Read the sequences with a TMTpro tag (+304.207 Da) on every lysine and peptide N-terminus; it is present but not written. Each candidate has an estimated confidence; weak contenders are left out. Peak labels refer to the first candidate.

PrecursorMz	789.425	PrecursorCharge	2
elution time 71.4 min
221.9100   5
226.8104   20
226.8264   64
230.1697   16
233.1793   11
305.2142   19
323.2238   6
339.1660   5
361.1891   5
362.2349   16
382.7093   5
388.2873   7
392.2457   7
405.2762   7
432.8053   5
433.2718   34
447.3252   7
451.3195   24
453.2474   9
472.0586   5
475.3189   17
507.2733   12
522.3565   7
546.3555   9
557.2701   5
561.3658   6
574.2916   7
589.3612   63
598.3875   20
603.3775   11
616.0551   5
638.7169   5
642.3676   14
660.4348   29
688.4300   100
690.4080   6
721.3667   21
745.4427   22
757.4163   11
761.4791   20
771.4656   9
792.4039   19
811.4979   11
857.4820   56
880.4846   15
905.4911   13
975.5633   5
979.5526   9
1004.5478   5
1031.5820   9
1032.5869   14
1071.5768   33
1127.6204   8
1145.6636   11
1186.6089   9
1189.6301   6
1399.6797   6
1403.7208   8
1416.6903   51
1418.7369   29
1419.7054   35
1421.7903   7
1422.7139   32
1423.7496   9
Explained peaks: 574.29 y5 | 857.48 y8 +ALV | 1071.58 y10 +VD | 1186.61 y11 +D | 392.25 b1 +S | 507.27 b2 +D | 721.37 b4 +VD | 792.40 b5 +A | 905.49 b6 +L | 1004.55 b7 +V | 1189.63 b9 +NA | 1403.72 b11 +VD | 557.27 y5-NH3 | 305.21 cleaved tag
Sequence: SDVDALVNAVDR
Assignment confidence: 99%
Modifications: only the fixed ones
Intensity explained: 21%
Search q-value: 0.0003
Probably mixed in: QLGYNVFK [z=2] - 451.32 y1 | 546.36 b2 | 598.39 y2 | 603.38 b3 | 811.50 y4 | 880.48 b5 | 979.55 b6 | 1031.58 y6

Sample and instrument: Proteolytic enzyme: trypsin. Instrument: Orbitrap Fusion Lumos.